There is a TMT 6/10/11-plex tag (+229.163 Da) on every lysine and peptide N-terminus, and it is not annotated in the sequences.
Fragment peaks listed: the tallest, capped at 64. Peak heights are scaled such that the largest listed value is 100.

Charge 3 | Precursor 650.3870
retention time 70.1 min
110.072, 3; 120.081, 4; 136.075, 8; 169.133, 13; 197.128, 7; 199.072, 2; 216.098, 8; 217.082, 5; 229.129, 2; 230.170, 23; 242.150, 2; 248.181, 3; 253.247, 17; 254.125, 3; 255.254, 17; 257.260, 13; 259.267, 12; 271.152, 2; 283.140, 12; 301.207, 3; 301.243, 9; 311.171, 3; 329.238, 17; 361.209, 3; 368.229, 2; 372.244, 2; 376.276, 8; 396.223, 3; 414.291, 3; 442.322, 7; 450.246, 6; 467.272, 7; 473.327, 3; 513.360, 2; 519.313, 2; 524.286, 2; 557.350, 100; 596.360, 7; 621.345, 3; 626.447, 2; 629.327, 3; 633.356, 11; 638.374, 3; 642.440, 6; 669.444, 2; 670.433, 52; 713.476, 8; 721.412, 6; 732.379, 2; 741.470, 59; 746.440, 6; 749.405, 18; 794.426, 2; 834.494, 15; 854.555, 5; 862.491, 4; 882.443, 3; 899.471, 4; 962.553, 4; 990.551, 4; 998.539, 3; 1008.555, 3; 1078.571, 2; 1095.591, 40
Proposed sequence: VLDLAIPVNRPGQLQS
P(correct): 50%
Lower-ranked matches: VLDLAIPVNRPGQIQS - 50%
The sequence fits with Ile and with Leu.
Assignments, assuming the first:
110.072, 3 [?]; 120.081, 4 [?]; 136.075, 8 [?]; 169.133, 13 [int PV-CO]; 197.128, 7 [int PV]; 199.072, 2 [?]; 216.098, 8 [y2-H2O]; 217.082, 5 [y2-NH3]; 229.129, 2 [?]; 230.170, 23 [tag ion]; 242.150, 2 [int QL]; 248.181, 3 [?]; 253.247, 17 [?]; 254.125, 3 [?]; 255.254, 17 [?]; 257.260, 13 [?]; 259.267, 12 [?]; 271.152, 2 [int NR]; 283.140, 12 [int PGQ]; 301.207, 3 [?]; 301.243, 9 [a1]; 311.171, 3 [int PVN]; 329.238, 17 [b1]; 361.209, 3 [?]; 368.229, 2 [?]; 372.244, 2 [?]; 376.276, 8 [?]; 396.223, 3 [int PGQL]; 414.291, 3 [?]; 442.322, 7 [b2]; 450.246, 6 [?]; 467.272, 7 [int PVNR]; 473.327, 3 [?]; 513.360, 2 [?]; 519.313, 2 [?]; 524.286, 2 [int PGQLQ]; 557.350, 100 [b3]; 596.360, 7 [?]; 621.345, 3 [int PVNRPG]; 626.447, 2 [?]; 629.327, 3 [y6]; 633.356, 11 [?]; 638.374, 3 [?]; 642.440, 6 [a4]; 669.444, 2 [?]; 670.433, 52 [b4]; 713.476, 8 [a5]; 721.412, 6 [?]; 732.379, 2 [?]; 741.470, 59 [b5]; 746.440, 6 [?]; 749.405, 18 [?]; 794.426, 2 [?]; 834.494, 15 [?]; 854.555, 5 [b6]; 862.491, 4 [?]; 882.443, 3 [y8-NH3]; 899.471, 4 [y8]; 962.553, 4 [?]; 990.551, 4 [?]; 998.539, 3 [y9]; 1008.555, 3 [?]; 1078.571, 2 [y10-NH3]; 1095.591, 40 [y10]

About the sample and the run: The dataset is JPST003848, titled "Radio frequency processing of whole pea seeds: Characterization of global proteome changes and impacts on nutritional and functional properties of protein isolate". Species: Lathyrus oleraceus subsp. oleraceus. Experimental condition: material: seed protein isolate. The sample was digested using trypsin. For these measurements the instrument was Q Exactive.